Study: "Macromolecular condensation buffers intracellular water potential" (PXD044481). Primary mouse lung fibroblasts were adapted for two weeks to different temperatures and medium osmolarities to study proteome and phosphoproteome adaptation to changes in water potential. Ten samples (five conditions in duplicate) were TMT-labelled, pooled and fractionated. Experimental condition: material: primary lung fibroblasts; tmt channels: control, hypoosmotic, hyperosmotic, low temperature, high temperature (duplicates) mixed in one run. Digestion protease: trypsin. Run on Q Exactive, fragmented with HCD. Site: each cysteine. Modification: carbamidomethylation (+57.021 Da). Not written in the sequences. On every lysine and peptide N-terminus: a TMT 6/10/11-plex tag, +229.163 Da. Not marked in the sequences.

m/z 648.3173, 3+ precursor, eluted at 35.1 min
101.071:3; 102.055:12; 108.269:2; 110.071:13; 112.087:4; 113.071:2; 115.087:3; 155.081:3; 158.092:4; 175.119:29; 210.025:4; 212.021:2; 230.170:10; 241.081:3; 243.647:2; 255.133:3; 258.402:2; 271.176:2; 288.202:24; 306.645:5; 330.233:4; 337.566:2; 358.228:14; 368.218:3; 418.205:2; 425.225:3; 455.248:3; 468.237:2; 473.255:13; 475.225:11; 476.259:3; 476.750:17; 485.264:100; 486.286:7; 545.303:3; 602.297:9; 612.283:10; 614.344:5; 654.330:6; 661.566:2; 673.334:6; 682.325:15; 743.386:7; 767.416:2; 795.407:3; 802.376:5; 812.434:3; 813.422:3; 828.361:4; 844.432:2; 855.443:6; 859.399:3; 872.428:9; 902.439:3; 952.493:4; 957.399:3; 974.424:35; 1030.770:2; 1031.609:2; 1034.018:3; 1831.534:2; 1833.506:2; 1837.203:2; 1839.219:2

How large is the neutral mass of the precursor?
Mass (neutral) 1941.930 Da, computed as (m/z − 1.00728) × 3.

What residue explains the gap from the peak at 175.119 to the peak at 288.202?
For a gap of 113.083, the match is leucine or isoleucine (L/I), with residue mass 113.084.

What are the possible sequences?
QDEAEGDPGNRQELR (confidence 99%)

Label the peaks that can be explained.
101.071,imm. Q
102.055,imm. E
112.087,imm. R-NH3
155.081,int PG
158.092,y1-NH3
175.119,y1
230.170,whole tag
271.176,y2-NH3
288.202,y2
330.233,a1
358.228,b1
425.225,int PGNR
455.248,b2-H2O
473.255,b2
476.259,y8-H2O++
476.750,y8-NH3++
485.264,y8++
545.303,y4
602.297,b3
673.334,b4
682.325,int PGNRQE
802.376,b5
855.443,y7-NH3
859.399,b6
952.493,y8-NH3
957.399,b7-NH3
974.424,b7
Another precursor seems to contribute: QQQEELETDHGAGDR (3+, m/z 647.97): y4 418.205, y5 475.225, b2 486.286, y6 612.283, b3 614.344, b4 743.386, y8 828.361, b5 872.428